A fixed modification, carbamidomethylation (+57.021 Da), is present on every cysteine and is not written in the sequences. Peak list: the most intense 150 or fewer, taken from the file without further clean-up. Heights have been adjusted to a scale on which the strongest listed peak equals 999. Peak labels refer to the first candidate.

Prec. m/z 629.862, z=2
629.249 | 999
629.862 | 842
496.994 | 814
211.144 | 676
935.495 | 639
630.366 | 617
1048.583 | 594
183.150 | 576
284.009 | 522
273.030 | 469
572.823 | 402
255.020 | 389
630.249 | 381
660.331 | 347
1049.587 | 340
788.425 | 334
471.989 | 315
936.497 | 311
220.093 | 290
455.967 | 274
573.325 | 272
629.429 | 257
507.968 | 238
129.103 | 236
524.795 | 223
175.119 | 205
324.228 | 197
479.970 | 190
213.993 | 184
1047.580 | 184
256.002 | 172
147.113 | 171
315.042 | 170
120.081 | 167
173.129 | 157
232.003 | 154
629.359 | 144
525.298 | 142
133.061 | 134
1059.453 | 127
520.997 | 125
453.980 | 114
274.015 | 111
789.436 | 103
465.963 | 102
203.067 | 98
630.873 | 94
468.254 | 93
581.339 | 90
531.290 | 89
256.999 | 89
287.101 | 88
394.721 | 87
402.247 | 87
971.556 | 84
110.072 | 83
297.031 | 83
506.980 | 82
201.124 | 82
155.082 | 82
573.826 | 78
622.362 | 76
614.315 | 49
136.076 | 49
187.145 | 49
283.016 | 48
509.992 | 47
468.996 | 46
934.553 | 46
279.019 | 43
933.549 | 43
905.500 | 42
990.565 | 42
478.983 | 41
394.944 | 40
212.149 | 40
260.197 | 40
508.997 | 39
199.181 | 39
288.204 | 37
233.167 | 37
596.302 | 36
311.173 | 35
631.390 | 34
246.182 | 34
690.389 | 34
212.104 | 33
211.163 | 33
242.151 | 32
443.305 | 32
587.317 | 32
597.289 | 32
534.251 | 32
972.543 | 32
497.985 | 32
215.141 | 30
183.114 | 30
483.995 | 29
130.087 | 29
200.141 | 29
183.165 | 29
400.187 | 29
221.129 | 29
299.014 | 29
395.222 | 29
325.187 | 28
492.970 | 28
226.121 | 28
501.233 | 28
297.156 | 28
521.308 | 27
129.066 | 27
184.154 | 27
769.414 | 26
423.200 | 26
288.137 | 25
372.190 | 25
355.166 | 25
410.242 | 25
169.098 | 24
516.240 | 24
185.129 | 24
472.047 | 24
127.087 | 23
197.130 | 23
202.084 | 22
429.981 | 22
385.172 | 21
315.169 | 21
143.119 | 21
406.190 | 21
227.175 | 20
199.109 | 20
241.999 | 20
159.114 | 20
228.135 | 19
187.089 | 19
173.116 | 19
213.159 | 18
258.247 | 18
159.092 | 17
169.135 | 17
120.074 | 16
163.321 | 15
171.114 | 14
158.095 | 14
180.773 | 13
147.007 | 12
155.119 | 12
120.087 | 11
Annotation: 120.081 immonium F; 158.095 y1-NH3; 175.119 y1; 183.150 a2; 184.154 a2 iso1; 211.144 b2; 212.149 b2 iso1; 288.204 y2; 324.228 b3; 394.721 y6(2+); 395.222 y6(2+) iso1; 402.247 y3; 468.254 y7(2+); 501.233 internal KEEN; 524.795 y8(2+); 525.298 y8(2+) iso1; 531.290 y4; 572.823 y9-NH3(2+); 573.325 y9-NH3(2+) iso1; 573.826 y9-NH3(2+) iso2; 581.339 y9(2+); 629.862 parent(2+); 630.366 parent(2+) iso1; 630.873 parent(2+) iso2; 660.331 y5; 788.425 y6; 935.495 y7; 936.497 y7 iso1; 1048.583 y8; 1049.587 y8 iso1
Best match: PIIFKEENLR [0.99]
Molecular formula: C58H95N15O16; Theoretical neutral mass: 1257.7081 Da; Matched intensity: 42%; Backbone bonds with an ion: 9 of 9; Source protein: Small ribosomal subunit protein mS22 (MRPS22, P82650); Location: 207-216; Protein's organism: Homo sapiens; Precursor neutral mass: 1257.709 Da

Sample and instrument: The specimen is from Homo sapiens. Frag. method: HCD.